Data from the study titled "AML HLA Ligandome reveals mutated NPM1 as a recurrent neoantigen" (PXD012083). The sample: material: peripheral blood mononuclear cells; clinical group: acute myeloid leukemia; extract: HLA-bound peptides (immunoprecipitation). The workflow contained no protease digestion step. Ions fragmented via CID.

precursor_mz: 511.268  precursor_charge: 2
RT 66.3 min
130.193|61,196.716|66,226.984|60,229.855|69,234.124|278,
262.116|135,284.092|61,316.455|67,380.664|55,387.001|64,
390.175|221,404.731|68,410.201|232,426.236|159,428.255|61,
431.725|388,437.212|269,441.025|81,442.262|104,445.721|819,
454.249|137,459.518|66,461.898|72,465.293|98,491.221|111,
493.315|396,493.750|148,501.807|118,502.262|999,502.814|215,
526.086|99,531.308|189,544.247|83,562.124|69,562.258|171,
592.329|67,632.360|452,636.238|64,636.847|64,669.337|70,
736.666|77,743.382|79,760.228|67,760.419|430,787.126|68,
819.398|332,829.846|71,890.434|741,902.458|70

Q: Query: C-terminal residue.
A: L/I, that is, leucine or isoleucine.

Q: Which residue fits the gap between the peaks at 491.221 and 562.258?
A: It works out to 71.037, which fits alanine (A) (residue mass 71.037).

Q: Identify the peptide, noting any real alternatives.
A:
- NFQTAKEAL (firm, 99%)

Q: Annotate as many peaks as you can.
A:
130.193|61 none,196.716|66 none,226.984|60 none,229.855|69 none,234.124|278 a2,
262.116|135 b2,284.092|61 none,316.455|67 none,380.664|55 none,387.001|64 none,
390.175|221 b3,404.731|68 none,410.201|232 b7++,426.236|159 none,428.255|61 none,
431.725|388 none,437.212|269 b8-NH3++,441.025|81 none,442.262|104 y4-H2O,445.721|819 b8++,
454.249|137 y8++,459.518|66 none,461.898|72 none,465.293|98 none,491.221|111 b4,
493.315|396 none,493.750|148 none,501.807|118 none,502.262|999 precursor-H2O++,502.814|215 none,
526.086|99 none,531.308|189 y5,544.247|83 b5-H2O,562.124|69 none,562.258|171 b5,
592.329|67 none,632.360|452 y6,636.238|64 none,636.847|64 none,669.337|70 none,
736.666|77 none,743.382|79 y7-NH3,760.228|67 none,760.419|430 y7,787.126|68 none,
819.398|332 b7,829.846|71 none,890.434|741 b8,902.458|70 none

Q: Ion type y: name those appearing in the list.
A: y5, y6, y7 and y8.

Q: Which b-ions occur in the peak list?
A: b2, b3, b4, b5, b7 and b8.

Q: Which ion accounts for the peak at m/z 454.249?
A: It is y8++ at m/z 454.249: the last 8 residues (FQTAKEAL), charge 2+.

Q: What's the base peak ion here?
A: m/z 502.262 is labelled precursor-H2O++, which refers to the whole peptide after loss of water.